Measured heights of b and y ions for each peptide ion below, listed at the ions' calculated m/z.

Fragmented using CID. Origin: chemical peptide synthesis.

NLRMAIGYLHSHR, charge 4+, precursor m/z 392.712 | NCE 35
m_z 384.235 | y 100 | annotation b(3),
m_z 435.222 | y 99 | annotation y(7)++,
m_z 447.572 | y 99 | annotation y(11)+++,
m_z 491.764 | y 53 | annotation y(8)++,
m_z 485.266 | y 34 | annotation y(12)+++,
m_z 328.179 | y 26 | annotation y(8)+++,
m_z 527.283 | y 21 | annotation y(9)++,
m_z 293.660 | y 17 | annotation b(5)++,
m_z 586.313 | y 15 | annotation b(5),
m_z 350.202 | y 15 | annotation b(6)++,
m_z 200.109 | y 11 | annotation y(3)++,
m_z 290.484 | y 10 | annotation y(7)+++,
m_z 406.712 | y 8 | annotation y(6)++,
m_z 175.119 | y 5 | annotation y(1),
m_z 228.134 | y 5 | annotation b(2),
m_z 271.477 | y 4 | annotation y(6)+++,
m_z 465.243 | y 4 | annotation b(12)+++,
m_z 460.245 | y 4 | annotation b(8)++,
m_z 312.178 | y 3 | annotation y(2),
m_z 325.180 | y 3 | annotation y(5)++,
m_z 515.276 | y 3 | annotation b(4),
m_z 192.621 | y 3 | annotation b(3)++,
m_z 592.803 | y 2 | annotation y(10)++,
m_z 268.638 | y 2 | annotation y(4)++,
m_z 585.316 | y 2 | annotation b(10)++,
m_z 699.397 | y 2 | annotation b(6),
m_z 258.142 | y 2 | annotation b(4)++,
m_z 156.593 | y 2 | annotation y(2)++,
m_z 536.269 | y 1 | annotation y(4),
m_z 419.557 | y 1 | annotation b(11)+++,
m_z 217.122 | y 1 | annotation y(5)+++,
m_z 649.353 | y 1 | annotation y(5),
m_z 179.428 | y 1 | annotation y(4)+++,
m_z 395.538 | y 1 | annotation y(10)+++,
m_z 697.362 | y 1 | annotation b(12)++,
m_z 727.396 | y 1 | annotation y(12)++,
m_z 756.419 | y 1 | annotation b(7),
m_z 104.731 | y 1 | annotation y(2)+++,
m_z 982.522 | y 1 | annotation y(8)

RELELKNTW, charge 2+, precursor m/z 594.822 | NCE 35
m_z 769.457 | y 100 | annotation b(6),
m_z 492.777 | y 90 | annotation b(8)++,
m_z 641.362 | y 67 | annotation b(5),
m_z 528.278 | y 60 | annotation b(4),
m_z 883.500 | y 38 | annotation b(7),
m_z 306.145 | y 26 | annotation y(2),
m_z 661.367 | y 24 | annotation y(5),
m_z 442.253 | y 17 | annotation b(7)++,
m_z 548.283 | y 15 | annotation y(4),
m_z 399.235 | y 12 | annotation b(3),
m_z 385.232 | y 12 | annotation b(6)++,
m_z 205.097 | y 10 | annotation y(1),
m_z 420.188 | y 7 | annotation y(3),
m_z 286.151 | y 5 | annotation b(2),
m_z 984.547 | y 4 | annotation b(8),
m_z 903.493 | y 3 | annotation y(7),
m_z 790.409 | y 2 | annotation y(6),
m_z 1032.536 | y 2 | annotation y(8),
m_z 452.250 | y 2 | annotation y(7)++,
m_z 516.772 | y 1 | annotation y(8)++,
m_z 395.708 | y 1 | annotation y(6)++,
m_z 321.184 | y 1 | annotation b(5)++

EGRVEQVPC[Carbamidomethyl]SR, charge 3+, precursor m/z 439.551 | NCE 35
m_z 519.234 | y 100 | annotation y(4),
m_z 260.121 | y 50 | annotation y(4)++,
m_z 399.709 | y 44 | annotation b(7)++,
m_z 798.410 | y 8 | annotation b(7),
m_z 350.175 | y 6 | annotation b(6)++,
m_z 422.182 | y 5 | annotation y(3),
m_z 699.342 | y 5 | annotation b(6),
m_z 309.655 | y 3 | annotation y(5)++,
m_z 618.303 | y 3 | annotation y(5),
m_z 373.684 | y 2 | annotation y(6)++,
m_z 528.251 | y 1 | annotation b(9)++,
m_z 262.151 | y 1 | annotation y(2),
m_z 448.235 | y 1 | annotation b(8)++,
m_z 286.145 | y 1 | annotation b(5)++,
m_z 571.283 | y 1 | annotation b(5),
m_z 571.767 | y 1 | annotation b(10)++,
m_z 565.790 | y 1 | annotation y(9)++,
m_z 746.361 | y 1 | annotation y(6),
m_z 487.740 | y 1 | annotation y(8)++,
m_z 175.119 | y 1 | annotation y(1),
m_z 187.071 | y 1 | annotation b(2),
m_z 442.241 | y 1 | annotation b(4),
m_z 131.579 | y 1 | annotation y(2)++

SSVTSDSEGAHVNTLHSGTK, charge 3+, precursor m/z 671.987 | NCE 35
m_z 921.380 | y 100 | annotation b(10),
m_z 611.320 | y 99 | annotation y(12)++,
m_z 811.874 | y 73 | annotation b(16)++,
m_z 375.187 | y 70 | annotation b(4),
m_z 547.291 | y 42 | annotation y(10)++,
m_z 857.448 | y 27 | annotation y(8),
m_z 274.140 | y 22 | annotation b(3),
m_z 577.246 | y 20 | annotation b(6),
m_z 529.273 | y 17 | annotation y(5),
m_z 529.723 | y 17 | annotation b(11)++,
m_z 582.810 | y 15 | annotation y(11)++,
m_z 392.214 | y 11 | annotation y(4),
m_z 956.516 | y 11 | annotation y(9),
m_z 462.219 | y 10 | annotation b(5),
m_z 743.344 | y 10 | annotation b(15)++,
m_z 743.405 | y 10 | annotation y(7),
m_z 642.357 | y 9 | annotation y(6),
m_z 478.762 | y 8 | annotation y(9)++,
m_z 793.321 | y 8 | annotation b(8),
m_z 664.278 | y 6 | annotation b(7),
m_z 636.279 | y 6 | annotation b(13)++,
m_z 1093.575 | y 5 | annotation y(10),
m_z 429.227 | y 4 | annotation y(8)++,
m_z 850.342 | y 4 | annotation b(9),
m_z 675.842 | y 4 | annotation y(13)++,
m_z 1221.633 | y 3 | annotation y(12),
m_z 579.257 | y 3 | annotation b(12)++,
m_z 686.802 | y 3 | annotation b(14)++,
m_z 855.390 | y 3 | annotation b(17)++,
m_z 321.682 | y 3 | annotation y(6)++,
m_z 1058.438 | y 2 | annotation b(11),
m_z 305.182 | y 2 | annotation y(3),
m_z 1157.507 | y 1 | annotation b(12),
m_z 265.140 | y 1 | annotation y(5)++,
m_z 1350.676 | y 1 | annotation y(13),
m_z 1164.612 | y 1 | annotation y(11),
m_z 248.160 | y 1 | annotation y(2),
m_z 372.206 | y 1 | annotation y(7)++,
m_z 1372.598 | y 1 | annotation b(14),
m_z 1437.708 | y 1 | annotation y(14)

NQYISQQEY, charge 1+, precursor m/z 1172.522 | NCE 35
m_z 991.448 | y 100 | annotation b(8),
m_z 862.405 | y 50 | annotation b(7),
m_z 930.420 | y 40 | annotation y(7),
m_z 654.273 | y 38 | annotation y(5),
m_z 406.172 | y 37 | annotation b(3),
m_z 519.256 | y 34 | annotation b(4),
m_z 734.347 | y 25 | annotation b(6),
m_z 767.357 | y 21 | annotation y(6),
m_z 439.182 | y 11 | annotation y(3),
m_z 567.241 | y 8 | annotation y(4),
m_z 606.288 | y 8 | annotation b(5),
m_z 1058.479 | y 7 | annotation y(8)

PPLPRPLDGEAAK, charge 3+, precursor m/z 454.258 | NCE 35
m_z 632.356 | y 100 | annotation y(12)++,
m_z 527.288 | y 30 | annotation y(10)++,
m_z 607.830 | y 23 | annotation b(12)++,
m_z 583.830 | y 20 | annotation y(11)++,
m_z 536.793 | y 19 | annotation b(10)++,
m_z 572.311 | y 18 | annotation b(11)++,
m_z 443.761 | y 13 | annotation b(8)++,
m_z 475.251 | y 7 | annotation y(5),
m_z 289.187 | y 5 | annotation y(3),
m_z 147.113 | y 3 | annotation y(1),
m_z 308.197 | y 3 | annotation b(3),
m_z 281.179 | y 2 | annotation b(5)++,
m_z 800.415 | y 2 | annotation y(8),
m_z 590.278 | y 2 | annotation y(6),
m_z 400.711 | y 2 | annotation y(8)++,
m_z 195.113 | y 1 | annotation b(2),
m_z 561.351 | y 1 | annotation b(5),
m_z 218.150 | y 1 | annotation y(2),
m_z 386.247 | y 1 | annotation b(7)++,
m_z 472.272 | y 1 | annotation b(9)++,
m_z 405.250 | y 1 | annotation b(4),
m_z 418.230 | y 1 | annotation y(4),
m_z 1053.569 | y 1 | annotation y(10),
m_z 352.185 | y 1 | annotation y(7)++,
m_z 478.762 | y 1 | annotation y(9)++,
m_z 1143.616 | y 1 | annotation b(11),
m_z 658.404 | y 1 | annotation b(6),
m_z 771.488 | y 1 | annotation b(7),
m_z 886.515 | y 1 | annotation b(8),
m_z 703.362 | y 1 | annotation y(7),
m_z 145.097 | y 1 | annotation y(3)++,
m_z 1072.579 | y 1 | annotation b(10),
m_z 238.129 | y 1 | annotation y(5)++,
m_z 956.516 | y 1 | annotation y(9)

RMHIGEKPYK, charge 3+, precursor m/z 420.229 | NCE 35
m_z 425.208 | y 100 | annotation b(3),
m_z 535.324 | y 76 | annotation y(4),
m_z 556.787 | y 68 | annotation b(9)++,
m_z 721.388 | y 55 | annotation y(6),
m_z 407.229 | y 50 | annotation y(3),
m_z 362.682 | y 28 | annotation b(6)++,
m_z 269.650 | y 25 | annotation b(4)++,
m_z 538.292 | y 23 | annotation b(4),
m_z 361.198 | y 22 | annotation y(6)++,
m_z 298.160 | y 19 | annotation b(5)++,
m_z 213.108 | y 18 | annotation b(3)++,
m_z 475.255 | y 14 | annotation b(8)++,
m_z 724.356 | y 12 | annotation b(6),
m_z 288.149 | y 11 | annotation b(2),
m_z 664.366 | y 11 | annotation y(5),
m_z 147.113 | y 10 | annotation y(1),
m_z 852.451 | y 10 | annotation b(7),
m_z 486.269 | y 10 | annotation y(8)++,
m_z 834.472 | y 5 | annotation y(7),
m_z 204.118 | y 5 | annotation y(3)++,
m_z 595.313 | y 5 | annotation b(5),
m_z 310.176 | y 4 | annotation y(2),
m_z 268.166 | y 4 | annotation y(4)++,
m_z 971.531 | y 1 | annotation y(8),
m_z 949.504 | y 1 | annotation b(8)

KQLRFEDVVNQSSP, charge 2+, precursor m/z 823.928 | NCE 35
m_z 766.397 | y 100 | annotation b(13)++,
m_z 722.881 | y 24 | annotation b(12)++,
m_z 1115.621 | y 21 | annotation b(9),
m_z 802.457 | y 18 | annotation b(6),
m_z 679.365 | y 17 | annotation b(11)++,
m_z 917.484 | y 15 | annotation b(7),
m_z 1016.552 | y 12 | annotation b(8),
m_z 1229.664 | y 6 | annotation b(10),
m_z 615.336 | y 6 | annotation b(10)++,
m_z 673.414 | y 5 | annotation b(5),
m_z 730.373 | y 5 | annotation y(7),
m_z 974.443 | y 3 | annotation y(9),
m_z 1357.722 | y 2 | annotation b(11),
m_z 532.236 | y 2 | annotation y(5),
m_z 1121.511 | y 2 | annotation y(10),
m_z 526.346 | y 2 | annotation b(4),
m_z 631.305 | y 2 | annotation y(6),
m_z 558.314 | y 2 | annotation b(9)++,
m_z 370.245 | y 1 | annotation b(3),
m_z 1390.696 | y 1 | annotation y(12),
m_z 418.193 | y 1 | annotation y(4),
m_z 639.310 | y 1 | annotation y(11)++,
m_z 1518.755 | y 1 | annotation y(13),
m_z 1444.754 | y 1 | annotation b(12),
m_z 459.246 | y 1 | annotation b(7)++,
m_z 1277.612 | y 1 | annotation y(11),
m_z 845.400 | y 1 | annotation y(8),
m_z 290.135 | y 1 | annotation y(3),
m_z 1531.786 | y 1 | annotation b(13),
m_z 257.161 | y 1 | annotation b(2)

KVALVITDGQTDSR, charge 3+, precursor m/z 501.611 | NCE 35
m_z 511.360 | y 100 | annotation b(5),
m_z 478.226 | y 63 | annotation y(4),
m_z 624.444 | y 58 | annotation b(6),
m_z 440.194 | y 53 | annotation y(8)++,
m_z 778.333 | y 34 | annotation y(7),
m_z 363.250 | y 32 | annotation b(7)++,
m_z 377.178 | y 29 | annotation y(3),
m_z 563.827 | y 29 | annotation b(11)++,
m_z 262.151 | y 28 | annotation y(2),
m_z 412.292 | y 24 | annotation b(4),
m_z 663.306 | y 23 | annotation y(6),
m_z 420.763 | y 20 | annotation b(8)++,
m_z 449.274 | y 19 | annotation b(9)++,
m_z 389.670 | y 17 | annotation y(7)++,
m_z 312.726 | y 17 | annotation b(6)++,
m_z 879.380 | y 16 | annotation y(8),
m_z 725.492 | y 16 | annotation b(7),
m_z 621.340 | y 16 | annotation b(12)++,
m_z 606.284 | y 15 | annotation y(5),
m_z 513.303 | y 12 | annotation b(10)++,
m_z 840.519 | y 12 | annotation b(8),
m_z 546.270 | y 12 | annotation y(10)++,
m_z 332.156 | y 6 | annotation y(6)++,
m_z 496.736 | y 6 | annotation y(9)++,
m_z 239.616 | y 6 | annotation y(4)++,
m_z 602.812 | y 5 | annotation y(11)++,
m_z 303.646 | y 5 | annotation y(5)++,
m_z 638.331 | y 5 | annotation y(12)++,
m_z 897.540 | y 5 | annotation b(9),
m_z 299.208 | y 3 | annotation b(3),
m_z 1025.599 | y 3 | annotation b(10),
m_z 175.119 | y 2 | annotation y(1),
m_z 228.171 | y 2 | annotation b(2),
m_z 687.865 | y 2 | annotation y(13)++,
m_z 992.464 | y 1 | annotation y(9),
m_z 256.184 | y 1 | annotation b(5)++,
m_z 189.093 | y 1 | annotation y(3)++

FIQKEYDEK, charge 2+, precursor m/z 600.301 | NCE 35
m_z 924.446 | y 100 | annotation b(7),
m_z 276.155 | y 51 | annotation y(2),
m_z 939.442 | y 22 | annotation y(7),
m_z 811.383 | y 16 | annotation y(6),
m_z 683.288 | y 16 | annotation y(5),
m_z 554.246 | y 15 | annotation y(4),
m_z 526.767 | y 11 | annotation y(8)++,
m_z 1053.489 | y 10 | annotation b(8),
m_z 470.225 | y 10 | annotation y(7)++,
m_z 646.356 | y 7 | annotation b(5),
m_z 259.160 | y 7 | annotation b(4)++,
m_z 462.727 | y 7 | annotation b(7)++,
m_z 389.218 | y 6 | annotation b(3),
m_z 261.160 | y 6 | annotation b(2),
m_z 527.248 | y 6 | annotation b(8)++,
m_z 391.182 | y 4 | annotation y(3),
m_z 517.313 | y 3 | annotation b(4),
m_z 809.419 | y 2 | annotation b(6),
m_z 1052.526 | y 2 | annotation y(8),
m_z 342.148 | y 1 | annotation y(5)++,
m_z 405.213 | y 1 | annotation b(6)++,
m_z 406.195 | y 1 | annotation y(6)++

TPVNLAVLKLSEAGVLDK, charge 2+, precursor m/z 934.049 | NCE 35
m_z 1172.688 | y 100 | annotation y(11),
m_z 818.425 | y 72 | annotation y(8),
m_z 1059.604 | y 72 | annotation y(10),
m_z 1342.794 | y 66 | annotation y(13),
m_z 1271.757 | y 58 | annotation y(12),
m_z 602.351 | y 49 | annotation y(6),
m_z 785.464 | y 40 | annotation y(15)++,
m_z 728.443 | y 37 | annotation y(14)++,
m_z 1049.672 | y 35 | annotation b(10),
m_z 860.996 | y 32 | annotation b(17)++,
m_z 808.493 | y 31 | annotation b(8),
m_z 834.998 | y 27 | annotation y(16)++,
m_z 695.409 | y 24 | annotation b(7),
m_z 731.393 | y 23 | annotation y(7),
m_z 596.340 | y 22 | annotation b(6),
m_z 803.482 | y 21 | annotation b(16)++,
m_z 531.314 | y 20 | annotation y(5),
m_z 1265.746 | y 20 | annotation b(12),
m_z 746.940 | y 19 | annotation b(15)++,
m_z 1492.873 | y 18 | annotation b(15),
m_z 375.224 | y 18 | annotation y(3),
m_z 1136.704 | y 16 | annotation b(11),
m_z 525.303 | y 15 | annotation b(5),
m_z 525.340 | y 15 | annotation b(10)++,
m_z 1569.921 | y 14 | annotation y(15),
m_z 1455.878 | y 12 | annotation y(14),
m_z 1605.957 | y 12 | annotation b(16),
m_z 1336.783 | y 11 | annotation b(13),
m_z 1720.984 | y 10 | annotation b(17),
m_z 636.382 | y 6 | annotation y(12)++,
m_z 1393.805 | y 6 | annotation b(14),
m_z 412.219 | y 5 | annotation b(4),
m_z 298.176 | y 4 | annotation b(3),
m_z 697.406 | y 3 | annotation b(14)++,
m_z 633.377 | y 3 | annotation b(12)++,
m_z 474.292 | y 2 | annotation y(4),
m_z 530.306 | y 2 | annotation y(10)++,
m_z 668.895 | y 1 | annotation b(13)++,
m_z 1668.990 | y 1 | annotation y(16),
m_z 466.258 | y 1 | annotation y(9)++,
m_z 936.588 | y 1 | annotation b(9),
m_z 262.140 | y 1 | annotation y(2)

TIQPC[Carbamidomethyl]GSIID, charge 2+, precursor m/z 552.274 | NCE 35
m_z 761.350 | y 100 | annotation y(7),
m_z 857.419 | y 54 | annotation b(8),
m_z 343.198 | y 48 | annotation b(3),
m_z 889.408 | y 37 | annotation y(8),
m_z 247.129 | y 27 | annotation y(2),
m_z 215.139 | y 21 | annotation b(2),
m_z 600.281 | y 16 | annotation b(5),
m_z 970.503 | y 12 | annotation b(9),
m_z 504.266 | y 11 | annotation y(5),
m_z 744.334 | y 7 | annotation b(7),
m_z 664.297 | y 3 | annotation y(6),
m_z 440.250 | y 2 | annotation b(4),
m_z 447.245 | y 1 | annotation y(4),
m_z 657.302 | y 1 | annotation b(6),
m_z 360.213 | y 1 | annotation y(3),
m_z 1002.492 | y 1 | annotation y(9)

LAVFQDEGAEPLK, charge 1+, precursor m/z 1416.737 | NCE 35
m_z 743.393 | y 100 | annotation y(7),
m_z 614.351 | y 80 | annotation y(6),
m_z 1060.495 | y 71 | annotation b(10),
m_z 1133.547 | y 64 | annotation y(10),
m_z 858.420 | y 55 | annotation y(8),
m_z 1232.616 | y 44 | annotation y(11),
m_z 931.452 | y 29 | annotation b(9),
m_z 557.329 | y 18 | annotation y(5),
m_z 1270.631 | y 17 | annotation b(12),
m_z 803.393 | y 15 | annotation b(7),
m_z 486.292 | y 14 | annotation y(4),
m_z 674.351 | y 13 | annotation b(6),
m_z 986.479 | y 13 | annotation y(9),
m_z 860.415 | y 12 | annotation b(8),
m_z 559.324 | y 10 | annotation b(5),
m_z 1303.653 | y 9 | annotation y(12),
m_z 1157.547 | y 8 | annotation b(11),
m_z 431.265 | y 1 | annotation b(4)